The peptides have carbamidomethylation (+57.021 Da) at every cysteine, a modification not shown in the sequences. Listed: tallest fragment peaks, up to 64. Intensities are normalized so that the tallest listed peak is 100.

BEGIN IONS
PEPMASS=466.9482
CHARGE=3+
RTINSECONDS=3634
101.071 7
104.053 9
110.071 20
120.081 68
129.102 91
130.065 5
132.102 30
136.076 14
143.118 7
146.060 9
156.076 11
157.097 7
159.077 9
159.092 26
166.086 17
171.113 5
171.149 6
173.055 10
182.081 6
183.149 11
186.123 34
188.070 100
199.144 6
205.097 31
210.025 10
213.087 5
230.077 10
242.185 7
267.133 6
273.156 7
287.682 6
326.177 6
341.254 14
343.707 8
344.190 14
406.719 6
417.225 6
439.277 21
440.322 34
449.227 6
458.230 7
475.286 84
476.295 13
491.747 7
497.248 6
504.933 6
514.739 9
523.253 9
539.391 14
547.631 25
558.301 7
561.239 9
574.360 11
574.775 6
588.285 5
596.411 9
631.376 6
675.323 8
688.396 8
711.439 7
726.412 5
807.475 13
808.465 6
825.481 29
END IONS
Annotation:
132.102 → y1 +L
475.286 → y5
574.360 → y6 +V
287.682 → y6++
631.376 → y7 +G
688.396 → y8 +G
242.185 → b2 +KL
341.254 → b3 +V
440.322 → b4 +V
539.391 → b5 +V
596.411 → b6 +G
711.439 → b7 +D
825.481 → b9 +GG
807.475 → b9-H2O
230.077 → internal GDG
273.156 → internal GKS
344.190 → internal GKSA
Likeliest peptide: KLVVVGDGGVGKSAL
Posterior probability: 99%
Modified residues: none | Calculated mass: 1397.8242 Da | Intensity explained: 30% | Bonds covered: 10 of 14 | Source protein: Ras-related protein M-Ras (MRAS, O14807) | Protein's organism: Homo sapiens | Residues the ladder does not order: K1-L2, G11-A14

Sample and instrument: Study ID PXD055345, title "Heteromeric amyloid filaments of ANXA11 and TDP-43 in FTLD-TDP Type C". Material from Homo sapiens was analysed. Conditions of this sample: material: prefrontal cortex, sarkosyl-insoluble filament extract; clinical group: FTLD-TDP type C; extract: sarkosyl-insoluble, chymotrypsin digest; fraction: 4. The protease here was chymotrypsin. These are HCD spectra acquired on Q Exactive Plus.